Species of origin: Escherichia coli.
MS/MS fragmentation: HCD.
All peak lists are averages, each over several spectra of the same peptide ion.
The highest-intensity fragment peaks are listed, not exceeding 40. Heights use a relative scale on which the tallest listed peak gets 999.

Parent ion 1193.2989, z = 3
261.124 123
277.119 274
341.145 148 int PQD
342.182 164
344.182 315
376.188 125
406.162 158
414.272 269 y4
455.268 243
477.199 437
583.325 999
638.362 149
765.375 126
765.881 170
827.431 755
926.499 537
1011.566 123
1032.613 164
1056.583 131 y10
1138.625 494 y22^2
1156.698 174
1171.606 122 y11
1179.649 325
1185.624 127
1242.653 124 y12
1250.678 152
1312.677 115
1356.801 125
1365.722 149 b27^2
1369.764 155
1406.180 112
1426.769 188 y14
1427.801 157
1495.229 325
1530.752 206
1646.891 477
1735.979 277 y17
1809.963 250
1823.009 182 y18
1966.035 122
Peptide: LAGVTTLLDADMTPQDISPLVALADHAVFSTPGLK 90%
Modified residues: none
Calculated mass: 3576.8749 Da
Bonds covered: 9 of 34